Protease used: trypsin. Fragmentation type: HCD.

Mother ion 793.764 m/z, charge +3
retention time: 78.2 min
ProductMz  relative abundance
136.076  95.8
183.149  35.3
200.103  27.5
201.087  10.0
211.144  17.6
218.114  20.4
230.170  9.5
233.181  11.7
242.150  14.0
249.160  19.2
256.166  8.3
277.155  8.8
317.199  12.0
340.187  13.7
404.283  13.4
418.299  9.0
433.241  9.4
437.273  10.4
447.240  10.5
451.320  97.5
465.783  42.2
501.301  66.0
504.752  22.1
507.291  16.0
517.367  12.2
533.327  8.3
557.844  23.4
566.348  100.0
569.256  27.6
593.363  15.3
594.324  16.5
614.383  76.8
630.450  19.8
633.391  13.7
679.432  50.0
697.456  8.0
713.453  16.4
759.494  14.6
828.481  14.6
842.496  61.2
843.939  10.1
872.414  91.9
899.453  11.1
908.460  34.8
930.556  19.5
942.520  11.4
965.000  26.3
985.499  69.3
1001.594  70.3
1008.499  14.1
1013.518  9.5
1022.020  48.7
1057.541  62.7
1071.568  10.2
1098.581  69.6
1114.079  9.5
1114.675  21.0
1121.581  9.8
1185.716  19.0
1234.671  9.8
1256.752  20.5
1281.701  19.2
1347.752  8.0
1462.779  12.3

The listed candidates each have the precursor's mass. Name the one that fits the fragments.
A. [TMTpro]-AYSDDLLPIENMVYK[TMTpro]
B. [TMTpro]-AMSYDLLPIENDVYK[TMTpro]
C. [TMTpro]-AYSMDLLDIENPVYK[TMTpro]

B
Matching the b and y ions to the spectrum gives 3 for A, 12 for B and 7 for C.

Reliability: 99%
Assigned peaks:
* 136.076 = imm. Y
* 340.187 = internal-PIE
* 451.320 = y1
* 507.291 = b2
* 569.256 = internal-PIEND
* 594.324 = b3
* 614.383 = y2
* 713.453 = y3
* 828.481 = y4
* 872.414 = b5
* 942.520 = y5
* 985.499 = b6
* 1071.568 = y6
* 1098.581 = b7
* 1281.701 = y8